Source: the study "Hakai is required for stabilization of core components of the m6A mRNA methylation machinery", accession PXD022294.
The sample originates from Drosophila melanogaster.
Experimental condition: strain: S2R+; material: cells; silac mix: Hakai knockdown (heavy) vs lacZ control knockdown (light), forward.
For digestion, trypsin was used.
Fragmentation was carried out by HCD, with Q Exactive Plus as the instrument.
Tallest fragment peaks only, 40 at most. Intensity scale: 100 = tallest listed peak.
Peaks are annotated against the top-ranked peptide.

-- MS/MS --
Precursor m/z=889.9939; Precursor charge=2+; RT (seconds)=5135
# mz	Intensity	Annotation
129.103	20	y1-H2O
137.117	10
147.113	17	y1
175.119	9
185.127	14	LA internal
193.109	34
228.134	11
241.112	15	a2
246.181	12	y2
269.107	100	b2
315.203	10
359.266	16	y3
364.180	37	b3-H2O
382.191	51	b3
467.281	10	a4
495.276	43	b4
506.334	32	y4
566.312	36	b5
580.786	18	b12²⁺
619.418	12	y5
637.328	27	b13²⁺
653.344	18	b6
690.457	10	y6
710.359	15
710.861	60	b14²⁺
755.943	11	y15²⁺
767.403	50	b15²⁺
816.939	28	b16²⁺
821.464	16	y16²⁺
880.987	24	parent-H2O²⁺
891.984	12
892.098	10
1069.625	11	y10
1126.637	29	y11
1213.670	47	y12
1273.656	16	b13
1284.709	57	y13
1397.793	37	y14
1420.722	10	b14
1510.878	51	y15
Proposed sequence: HMLLASGGGQHAIFLVK
Match probability: 99%
Elemental formula: C81H131N23O20S
Share of listed intensity explained: 89%
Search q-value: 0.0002
Source protein: Regulator of chromosome condensation (Rcc1, P25171)
Precursor neutral mass: 1777.973 Da
Order not fixed by the main ion series: G8-H11